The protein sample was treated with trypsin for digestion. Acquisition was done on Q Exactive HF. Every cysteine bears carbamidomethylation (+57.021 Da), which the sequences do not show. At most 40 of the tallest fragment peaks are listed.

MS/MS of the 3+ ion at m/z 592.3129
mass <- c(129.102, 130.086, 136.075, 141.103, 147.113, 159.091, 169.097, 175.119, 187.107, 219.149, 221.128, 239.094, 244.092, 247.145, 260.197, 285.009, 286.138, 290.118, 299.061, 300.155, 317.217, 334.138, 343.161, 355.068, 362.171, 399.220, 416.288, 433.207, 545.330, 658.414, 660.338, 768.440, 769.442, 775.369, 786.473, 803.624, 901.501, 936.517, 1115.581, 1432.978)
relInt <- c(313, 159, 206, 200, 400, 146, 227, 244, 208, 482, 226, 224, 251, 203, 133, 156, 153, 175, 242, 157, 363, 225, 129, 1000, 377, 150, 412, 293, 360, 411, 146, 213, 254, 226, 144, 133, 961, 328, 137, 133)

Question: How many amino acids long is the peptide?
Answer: 16 residues.

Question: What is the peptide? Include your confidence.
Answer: VFDALNDVDQLEVGIK (prob. 0.99)

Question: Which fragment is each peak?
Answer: 147.11 y1; 260.20 y2; 317.22 y3; 416.29 y4; 545.33 y5; 658.41 y6; 786.47 y7; 901.50 y8; 247.15 b2; 362.17 b3; 433.21 b4; 660.34 b6; 775.37 b7; 129.10 y1-H2O; 130.09 y1-NH3; 769.44 y7-NH3; 219.15 a2; 244.09 int(DQ); 286.14 int(EVG); 300.16 int(DAL); 334.14 int(FDA); 343.16 int(LND)

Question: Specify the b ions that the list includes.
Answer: b2, b3, b4, b6 and b7.

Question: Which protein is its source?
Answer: Pyruvate carboxylase (ASPBRDRAFT_127560, A0A1L9UI34), residues 691 to 706.